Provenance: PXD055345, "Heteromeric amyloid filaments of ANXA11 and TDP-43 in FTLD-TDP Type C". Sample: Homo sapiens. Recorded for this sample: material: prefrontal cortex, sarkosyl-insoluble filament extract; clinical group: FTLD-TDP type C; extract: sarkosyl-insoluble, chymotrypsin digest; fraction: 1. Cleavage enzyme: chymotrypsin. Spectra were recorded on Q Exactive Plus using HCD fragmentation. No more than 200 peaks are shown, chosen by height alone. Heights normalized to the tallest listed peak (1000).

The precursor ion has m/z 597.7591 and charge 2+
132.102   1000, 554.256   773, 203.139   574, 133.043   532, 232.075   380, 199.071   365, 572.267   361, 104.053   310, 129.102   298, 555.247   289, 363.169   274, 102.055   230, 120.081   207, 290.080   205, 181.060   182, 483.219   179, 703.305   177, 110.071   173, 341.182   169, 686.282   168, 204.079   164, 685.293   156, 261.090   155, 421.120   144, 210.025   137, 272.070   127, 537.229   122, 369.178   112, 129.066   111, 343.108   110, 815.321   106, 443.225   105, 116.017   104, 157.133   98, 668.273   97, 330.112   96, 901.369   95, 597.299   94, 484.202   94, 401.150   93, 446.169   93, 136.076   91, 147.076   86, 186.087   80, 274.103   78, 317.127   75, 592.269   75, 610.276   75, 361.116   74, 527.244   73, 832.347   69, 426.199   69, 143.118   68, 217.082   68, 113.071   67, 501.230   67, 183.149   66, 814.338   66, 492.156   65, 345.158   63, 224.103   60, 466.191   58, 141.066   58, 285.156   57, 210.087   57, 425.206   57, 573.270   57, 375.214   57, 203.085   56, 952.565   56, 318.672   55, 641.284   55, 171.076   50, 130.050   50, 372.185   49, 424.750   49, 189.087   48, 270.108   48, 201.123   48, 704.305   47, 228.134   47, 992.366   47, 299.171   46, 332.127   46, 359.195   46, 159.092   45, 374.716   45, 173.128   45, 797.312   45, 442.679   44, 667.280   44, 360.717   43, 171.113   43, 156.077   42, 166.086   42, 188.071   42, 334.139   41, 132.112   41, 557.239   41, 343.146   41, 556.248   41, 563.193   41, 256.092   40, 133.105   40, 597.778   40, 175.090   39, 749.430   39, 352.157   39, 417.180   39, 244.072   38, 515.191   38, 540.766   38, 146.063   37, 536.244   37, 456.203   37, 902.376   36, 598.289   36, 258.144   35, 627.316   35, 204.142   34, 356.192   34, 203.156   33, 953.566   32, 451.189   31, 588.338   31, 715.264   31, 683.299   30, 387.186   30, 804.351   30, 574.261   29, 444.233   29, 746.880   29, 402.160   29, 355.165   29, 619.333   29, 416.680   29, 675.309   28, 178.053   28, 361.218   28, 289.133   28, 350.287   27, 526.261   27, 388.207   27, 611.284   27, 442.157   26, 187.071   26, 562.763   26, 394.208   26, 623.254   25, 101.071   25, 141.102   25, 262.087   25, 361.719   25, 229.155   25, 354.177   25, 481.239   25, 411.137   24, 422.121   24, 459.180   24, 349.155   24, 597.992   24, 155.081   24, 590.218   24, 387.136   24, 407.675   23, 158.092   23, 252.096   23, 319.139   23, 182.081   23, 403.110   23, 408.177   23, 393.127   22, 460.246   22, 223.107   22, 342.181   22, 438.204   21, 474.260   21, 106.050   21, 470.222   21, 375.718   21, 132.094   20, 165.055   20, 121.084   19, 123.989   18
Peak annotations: 132.102 y1 +L, 203.139 y2 +A, 363.169 y3 +C[Carbamidomethyl], 623.254 y5 +ME, 217.082 b2 +ES, 274.103 b3 +G, 387.186 b4 +L, 501.230 b5 +N, 572.267 b6 +A, 703.305 b7 +M, 832.347 b8 +E, 345.158 y3-H2O, 199.071 b2-H2O, 256.092 b3-H2O, 369.178 b4-H2O, 483.219 b5-H2O, 484.202 b5-NH3, 554.256 b6-H2O, 685.293 b7-H2O, 686.282 b7-NH3, 814.338 b8-H2O, 815.321 b8-NH3, 102.055 a1, 189.087 a2, 675.309 a7, 804.351 a8, 143.118 GL-CO internal, 158.092 NA-CO internal, 171.113 GL internal, 175.090 AM-CO internal, 186.087 NA internal, 203.085 AM internal, 204.079 C[Carbamidomethyl]A-CO internal, 228.134 LN internal, 232.075 C[Carbamidomethyl]A internal, 258.144 SGL internal, 261.090 ME internal, 262.087 EC[Carbamidomethyl]-CO internal, 272.070 EC[Carbamidomethyl]-H2O internal, 285.156 GLN internal, 290.080 EC[Carbamidomethyl] internal, 299.171 LNA internal, 317.127 NAM internal, 332.127 AME internal, 343.108 EC[Carbamidomethyl]A-H2O internal, 356.192 GLNA internal, 361.116 EC[Carbamidomethyl]A internal, 372.185 SGLN internal, 403.110 MEC[Carbamidomethyl]-H2O internal, 421.120 MEC[Carbamidomethyl] internal, 446.169 NAME internal, 492.156 AMEC[Carbamidomethyl] internal, 104.053 imm(M), 133.043 imm(C(cam)), 133.105 y1 isotope, 204.142 y2 isotope, 422.121 MEC[Carbamidomethyl] internal isotope, 573.270 b6 isotope, 704.305 b7 isotope
Plausible peptides:
1. ESGLNAMEC[Carbamidomethyl]AL - firm
Modified residues: carbamidomethylation on C9; Chemical formula: C47H79N13O19S2; Calculated mass: 1193.5057 Da; Explained intensity: 57%; Cleavages seen: 9 of 10; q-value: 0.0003; From protein: Ferritin heavy chain (FTH1, P02794); Position in protein: 95-105